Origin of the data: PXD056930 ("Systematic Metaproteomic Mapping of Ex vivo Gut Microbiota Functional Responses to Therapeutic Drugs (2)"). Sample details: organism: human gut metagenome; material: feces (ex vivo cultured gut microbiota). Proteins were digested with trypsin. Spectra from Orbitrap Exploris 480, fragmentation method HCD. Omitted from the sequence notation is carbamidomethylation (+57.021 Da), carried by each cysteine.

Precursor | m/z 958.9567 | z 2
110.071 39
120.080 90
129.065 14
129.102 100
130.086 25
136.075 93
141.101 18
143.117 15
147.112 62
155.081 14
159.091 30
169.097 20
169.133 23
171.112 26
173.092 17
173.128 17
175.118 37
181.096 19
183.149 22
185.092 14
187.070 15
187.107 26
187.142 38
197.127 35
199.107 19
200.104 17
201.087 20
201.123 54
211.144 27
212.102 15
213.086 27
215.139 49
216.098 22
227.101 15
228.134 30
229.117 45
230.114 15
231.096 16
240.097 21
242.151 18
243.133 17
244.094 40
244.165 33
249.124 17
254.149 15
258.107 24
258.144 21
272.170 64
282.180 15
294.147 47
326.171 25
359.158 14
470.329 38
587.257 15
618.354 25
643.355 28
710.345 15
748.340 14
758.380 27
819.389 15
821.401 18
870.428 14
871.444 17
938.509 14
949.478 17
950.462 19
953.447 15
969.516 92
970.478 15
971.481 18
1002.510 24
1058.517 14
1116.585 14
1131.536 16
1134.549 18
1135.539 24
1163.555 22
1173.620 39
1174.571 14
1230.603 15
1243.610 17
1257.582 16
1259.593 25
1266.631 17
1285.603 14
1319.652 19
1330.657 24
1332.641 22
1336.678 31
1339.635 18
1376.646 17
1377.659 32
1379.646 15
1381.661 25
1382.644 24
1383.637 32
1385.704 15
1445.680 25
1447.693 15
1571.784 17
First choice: ITEQDAQEMIDHLVM(+15.99)K (secure, 99%)
Modifications: oxidation on M15; Theoretical neutral mass: 1915.9019 Da; Intensity explained: 25%; Bonds covered: 10 of 15; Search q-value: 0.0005; Measured neutral mass: 1915.899 Da
Peak identities: [(147.112, "y1"), (294.147, "y2"), (643.355, "y5"), (758.380, "y6"), (1002.510, "y8"), (1131.536, "y9"), (1259.593, "y10"), (1330.657, "y11"), (1445.680, "y12"), (215.139, "b2"), (587.257, "b5"), (129.102, "y1-18"), (130.086, "y1-17"), (938.509, "y8-64"), (197.127, "b2-18"), (326.171, "b3-18"), (187.142, "a2"), (950.462, "precursor-17^2+"), (110.071, "imm. H")]